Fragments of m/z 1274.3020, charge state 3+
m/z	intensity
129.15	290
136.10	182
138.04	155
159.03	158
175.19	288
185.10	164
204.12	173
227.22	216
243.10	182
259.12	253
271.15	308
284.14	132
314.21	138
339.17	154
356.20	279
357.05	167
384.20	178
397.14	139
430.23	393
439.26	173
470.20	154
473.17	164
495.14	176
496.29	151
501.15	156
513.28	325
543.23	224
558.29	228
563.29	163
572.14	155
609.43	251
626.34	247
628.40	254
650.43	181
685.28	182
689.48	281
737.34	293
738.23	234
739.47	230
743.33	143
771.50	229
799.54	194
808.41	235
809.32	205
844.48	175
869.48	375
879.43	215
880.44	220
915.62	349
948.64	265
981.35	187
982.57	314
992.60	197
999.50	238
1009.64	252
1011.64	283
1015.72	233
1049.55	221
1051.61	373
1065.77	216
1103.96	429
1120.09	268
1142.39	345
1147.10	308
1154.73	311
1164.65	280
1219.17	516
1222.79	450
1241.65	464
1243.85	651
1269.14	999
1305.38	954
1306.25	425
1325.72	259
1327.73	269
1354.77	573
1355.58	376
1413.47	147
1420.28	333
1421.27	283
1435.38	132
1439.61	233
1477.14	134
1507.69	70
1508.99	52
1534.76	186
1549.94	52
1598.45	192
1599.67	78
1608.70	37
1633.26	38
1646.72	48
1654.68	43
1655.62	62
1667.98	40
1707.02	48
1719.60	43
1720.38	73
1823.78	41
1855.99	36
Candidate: VGNIEIKDLMVGDEASELRSMLEVNYPMENGIVR [fairly high]
Mods: none
Formula: C163H270N44O55S3
Explained intensity: 35%
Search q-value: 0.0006
Precursor neutral mass: 3819.884 Da
Explained peaks:
ion	m/z
y23++	1305.38
y24++	1354.77
y21++	1219.17
y33+++	1241.65
y29+++	1103.96
b8+	869.48
y8+	915.62
y25++	1420.28
b5+	513.28
b9+	982.57
y20++	1154.73
b3+	271.15
b7-NH3+	737.34
a2+	129.15
y1+	175.19
a4+	356.20
b18-H2O++	948.64
b6-NH3+	609.43
b6+	626.34
y5+	558.29
y28++	1598.45
immonium Y	136.10
a3+	243.10
b4+	384.20
y26++	1477.14
y14-H2O+	1646.72
y30++	1719.60

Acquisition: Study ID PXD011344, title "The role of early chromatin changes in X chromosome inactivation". Derived from Mus musculus. Sample details: strain: TX1072 female embryonic stem cell line or derived clone; material: embryonic stem cell nuclear extract; extract: anti-FLAG immunoprecipitation, on-bead digest. The digesting enzyme was trypsin. Recorded with HCD fragmentation (instrument: Orbitrap Fusion). Fragment tolerance: 0.5 m/z.